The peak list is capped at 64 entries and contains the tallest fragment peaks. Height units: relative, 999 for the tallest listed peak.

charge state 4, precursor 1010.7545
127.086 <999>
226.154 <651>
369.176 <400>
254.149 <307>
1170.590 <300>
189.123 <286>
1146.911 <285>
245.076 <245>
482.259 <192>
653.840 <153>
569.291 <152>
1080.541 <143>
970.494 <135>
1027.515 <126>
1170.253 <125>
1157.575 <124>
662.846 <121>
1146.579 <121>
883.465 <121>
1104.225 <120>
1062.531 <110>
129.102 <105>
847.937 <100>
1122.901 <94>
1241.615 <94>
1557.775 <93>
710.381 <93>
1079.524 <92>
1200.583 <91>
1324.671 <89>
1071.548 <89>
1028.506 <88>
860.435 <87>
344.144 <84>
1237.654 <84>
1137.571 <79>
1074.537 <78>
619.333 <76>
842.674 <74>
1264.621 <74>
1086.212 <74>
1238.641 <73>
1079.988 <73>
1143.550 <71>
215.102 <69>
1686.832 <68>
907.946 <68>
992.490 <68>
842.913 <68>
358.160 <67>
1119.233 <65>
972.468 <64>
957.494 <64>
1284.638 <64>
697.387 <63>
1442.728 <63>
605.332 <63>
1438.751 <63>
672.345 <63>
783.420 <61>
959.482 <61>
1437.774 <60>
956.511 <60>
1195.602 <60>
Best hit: [Carbamidomethyl]-PVDLSKWSGPLSLQEVDEQPQHPLHVTYAGAAVDELG (75%)
Neutral mass: 4038.989 Da
Assigned peaks:
a1: 127.086
y2: 189.123
int VD: 215.102
a2: 226.154
int DE: 245.076
b2: 254.149
int EVD: 344.144
int DEL: 358.160
b3: 369.176
b4: 482.259
b5: 569.291
b11^2: 619.333
b12-H2O^2: 653.840
b12^2: 662.846
b6: 697.387
b13-H2O^2: 710.381
b14^2: 783.420
b15^2: 847.937
b7: 883.465
b8: 970.494
b9: 1027.515
b19-H2O^2: 1074.537
b30^3: 1122.901
b31^3: 1146.579
b31^3 isotope: 1146.911
b32^3: 1170.253
b32^3 isotope: 1170.590
b11: 1237.654
b34^3: 1241.615
b22^2: 1264.621
b35^3: 1284.638
b13: 1437.774

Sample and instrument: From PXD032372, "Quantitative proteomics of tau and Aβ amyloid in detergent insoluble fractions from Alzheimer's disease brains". Species sampled: Homo sapiens. Experimental condition: material: frontal cortex; clinical group: Alzheimer's disease. Peptides were produced with Lys-N as the protease. Fragmentation: HCD; instrument: Orbitrap Eclipse.